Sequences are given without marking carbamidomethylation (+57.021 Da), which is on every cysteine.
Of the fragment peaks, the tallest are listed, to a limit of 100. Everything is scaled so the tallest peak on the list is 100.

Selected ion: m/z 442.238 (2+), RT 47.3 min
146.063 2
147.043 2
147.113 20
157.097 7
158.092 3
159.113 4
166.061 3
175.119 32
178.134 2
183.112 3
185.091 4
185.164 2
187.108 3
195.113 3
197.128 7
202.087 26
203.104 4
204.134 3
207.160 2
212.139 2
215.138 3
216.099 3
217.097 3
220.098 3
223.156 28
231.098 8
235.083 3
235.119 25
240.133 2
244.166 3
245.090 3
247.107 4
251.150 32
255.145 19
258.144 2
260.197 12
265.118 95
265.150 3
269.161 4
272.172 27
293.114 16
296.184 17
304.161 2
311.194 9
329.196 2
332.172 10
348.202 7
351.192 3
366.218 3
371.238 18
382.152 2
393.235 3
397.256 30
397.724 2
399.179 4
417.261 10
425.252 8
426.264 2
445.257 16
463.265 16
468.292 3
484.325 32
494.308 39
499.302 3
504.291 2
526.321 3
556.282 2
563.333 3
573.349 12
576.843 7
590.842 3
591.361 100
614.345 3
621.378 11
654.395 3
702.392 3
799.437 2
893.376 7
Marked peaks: y1 +K at 147.113, y2 +I at 260.197, y3 +H at 397.256, y4 +P at 494.308, y5 +P at 591.361, y5++ at 296.184, b2 +YE at 293.114, y6-H2O at 702.392, a2 at 265.118, PPH internal at 332.172, PHI internal at 348.202, PPHI internal at 445.257
Best candidate: YEPPHIK (prob. 99%)
Modifications: none
Molecular formula: C42H62N10O11
Cleavages seen: 5 of 6
Species: Homo sapiens
Neutral mass: 882.461 Da

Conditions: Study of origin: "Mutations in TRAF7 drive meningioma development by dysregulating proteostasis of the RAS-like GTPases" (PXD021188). Sample from Homo sapiens. Tryptic digests of meningeal cells; about 3 µg peptides on an Ultimate 3000 RSLCnano with in-house C18 column and 140 min gradient, coupled to a Q Exactive HF; data-dependent top-16 acquisition, positive mode, HCD. Conditions of this sample: material: primary meningeal cells; extract: tryptic digest, total proteome. enzyme=trypsin. Instrument: Q Exactive HF.